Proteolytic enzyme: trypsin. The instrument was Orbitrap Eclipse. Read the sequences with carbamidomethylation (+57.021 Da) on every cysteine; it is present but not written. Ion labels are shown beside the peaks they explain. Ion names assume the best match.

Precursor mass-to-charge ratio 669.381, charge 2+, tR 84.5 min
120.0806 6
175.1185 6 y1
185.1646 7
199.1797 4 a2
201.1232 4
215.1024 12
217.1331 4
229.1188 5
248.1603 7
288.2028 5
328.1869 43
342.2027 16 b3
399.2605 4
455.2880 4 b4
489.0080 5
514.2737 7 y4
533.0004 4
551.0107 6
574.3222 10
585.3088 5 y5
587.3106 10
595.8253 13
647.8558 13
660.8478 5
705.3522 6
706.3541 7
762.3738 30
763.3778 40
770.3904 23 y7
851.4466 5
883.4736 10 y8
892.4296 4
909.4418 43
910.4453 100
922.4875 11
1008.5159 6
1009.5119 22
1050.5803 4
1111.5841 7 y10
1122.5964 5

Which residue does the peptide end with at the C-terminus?
It is arginine (R).

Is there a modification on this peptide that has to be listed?
None to report.

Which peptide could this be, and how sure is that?
ILDLLGQAPNQR, probability 99%
Apparently also in the isolation window: VDLVFGSNSELR/2 at m/z 668.35, with b2 215.1024, y2 288.2028, b3 328.1869, b5 574.3222, y6 705.3522, y7 762.3738, y8 909.4418, y9 1008.5159